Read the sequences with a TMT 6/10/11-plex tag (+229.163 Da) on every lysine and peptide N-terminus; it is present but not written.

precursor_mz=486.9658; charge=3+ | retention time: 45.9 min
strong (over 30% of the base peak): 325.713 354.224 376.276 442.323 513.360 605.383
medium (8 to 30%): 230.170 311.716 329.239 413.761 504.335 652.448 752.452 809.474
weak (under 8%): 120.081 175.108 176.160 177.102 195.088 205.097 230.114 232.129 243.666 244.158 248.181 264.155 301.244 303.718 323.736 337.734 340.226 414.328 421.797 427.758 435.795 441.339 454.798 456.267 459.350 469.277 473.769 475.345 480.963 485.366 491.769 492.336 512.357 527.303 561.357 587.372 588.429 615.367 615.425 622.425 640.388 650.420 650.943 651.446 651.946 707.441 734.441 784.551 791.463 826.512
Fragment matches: 376.276 -> y(1), 504.335 -> y(2), 605.383 -> y(3), 752.452 -> y(4), 809.474 -> y(5), 473.769 -> y(6)^2, 329.239 -> b(1), 442.323 -> b(2), 513.360 -> b(3), 650.420 -> b(4), 325.713 -> b(4)^2, 707.441 -> b(5), 354.224 -> b(5)^2, 427.758 -> b(6)^2, 244.158 -> y(2)-NH3^2, 587.372 -> y(3)-H2O, 734.441 -> y(4)-H2O, 791.463 -> y(5)-H2O, 469.277 -> b(7)-H2O^2, 301.244 -> a(1), 414.328 -> a(2), 485.366 -> a(3), 622.425 -> a(4), 480.963 -> precursor-H2O^3, 177.102 -> internal GF-CO, 195.088 -> internal HG, 205.097 -> internal GF, 230.114 -> internal TQ, 120.081 -> immonium F, 230.170 -> whole tag
Likeliest peptide: VLAHGFTQK
Assignment confidence: secure, 99%
Modified residues: only the fixed ones
Monoisotopic mass: 1457.8760 Da
Error: -0.3 ppm
Share of listed intensity explained: 81%
Backbone bonds with an ion: 8 of 8
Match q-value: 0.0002
From protein: Glutathione synthetase (Gss2, Q86B44)
Species: Drosophila melanogaster
Neutral mass: 1457.876 Da

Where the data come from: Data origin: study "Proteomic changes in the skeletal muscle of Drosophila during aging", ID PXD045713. Organism(s): Drosophila melanogaster. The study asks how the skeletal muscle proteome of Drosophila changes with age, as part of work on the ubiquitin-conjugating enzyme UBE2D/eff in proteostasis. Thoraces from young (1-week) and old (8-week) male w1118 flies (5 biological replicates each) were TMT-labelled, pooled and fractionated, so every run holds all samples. Recorded for this sample: run type: fraction series; strain: w1118; material: thorax (skeletal muscle), male; mixed conditions: age 1 week and 8 weeks; fraction: 12. The protease here was trypsin. The spectra come from Orbitrap Fusion, and fragmentation was by HCD.